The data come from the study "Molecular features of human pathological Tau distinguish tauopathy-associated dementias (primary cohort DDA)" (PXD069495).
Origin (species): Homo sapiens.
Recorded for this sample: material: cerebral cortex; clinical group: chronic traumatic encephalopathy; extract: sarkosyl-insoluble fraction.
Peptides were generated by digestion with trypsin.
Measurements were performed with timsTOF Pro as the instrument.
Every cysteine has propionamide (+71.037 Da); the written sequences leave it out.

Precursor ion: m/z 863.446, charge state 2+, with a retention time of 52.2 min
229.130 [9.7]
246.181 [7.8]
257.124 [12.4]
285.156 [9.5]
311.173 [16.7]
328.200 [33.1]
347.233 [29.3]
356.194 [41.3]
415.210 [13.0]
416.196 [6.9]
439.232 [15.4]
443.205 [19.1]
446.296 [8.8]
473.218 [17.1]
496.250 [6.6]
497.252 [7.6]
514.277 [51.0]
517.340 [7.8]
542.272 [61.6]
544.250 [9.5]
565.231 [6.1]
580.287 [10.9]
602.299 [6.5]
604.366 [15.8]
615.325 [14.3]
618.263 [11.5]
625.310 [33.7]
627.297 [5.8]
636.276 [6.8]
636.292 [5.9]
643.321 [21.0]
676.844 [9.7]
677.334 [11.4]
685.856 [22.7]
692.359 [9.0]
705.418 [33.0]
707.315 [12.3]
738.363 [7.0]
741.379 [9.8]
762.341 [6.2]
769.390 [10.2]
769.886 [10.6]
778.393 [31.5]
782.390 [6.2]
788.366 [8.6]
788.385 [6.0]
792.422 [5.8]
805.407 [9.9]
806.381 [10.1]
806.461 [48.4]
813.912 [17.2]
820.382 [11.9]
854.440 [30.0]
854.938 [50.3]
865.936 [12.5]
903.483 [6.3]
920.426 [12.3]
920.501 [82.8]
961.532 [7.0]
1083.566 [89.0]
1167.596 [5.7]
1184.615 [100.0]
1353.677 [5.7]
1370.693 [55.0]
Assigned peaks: 246.181 [y_2 +VK], 347.233 [y_3 +T], 446.296 [y_4 +V], 517.340 [y_5 +A], 604.366 [y_6 +S], 705.418 [y_7 +T], 806.461 [y_8 +T], 920.501 [y_9 +N], 1083.566 [y_10 +Y], 1184.615 [y_11 +T], 1370.693 [y_12 +W], 685.856 [y_12^2+], 778.393 [y_15^2+ +GGA], 813.912 [y_16^2+ +A], 285.156 [b_4], 356.194 [b_5 +A], 542.272 [b_6 +W], 643.321 [b_7 +T], 806.381 [b_8 +Y], 920.426 [b_9 +N], 903.483 [y_9-NH3], 1167.596 [y_11-NH3], 1353.677 [y_12-NH3], 676.844 [y_12-H2O^2+], 677.334 [y_12-NH3^2+], 769.390 [y_15-H2O^2+], 769.886 [y_15-NH3^2+], 805.407 [y_16-NH3^2+], 625.310 [b_7-H2O], 788.366 [b_8-H2O], 328.200 [a_5], 514.277 [a_6], 615.325 [a_7], 854.440 [precursor-H2O^2+], 854.938 [precursor-NH3^2+], 257.124 [AGGA internal], 416.196 [GAWT internal]
Candidates, best first:
- VAGGAWTYNTTSAVTVK, probability 99%
Mods: none
Chemical formula: C77H120N20O25
Theoretical neutral mass: 1724.8733 Da
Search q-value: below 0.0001
Protein: Large ribosomal subunit protein eL43 (RPL37A, P61513)
Protein positions: 64-80
Neutral mass: 1724.877 Da
Order not fixed by the main ion series: V16-K17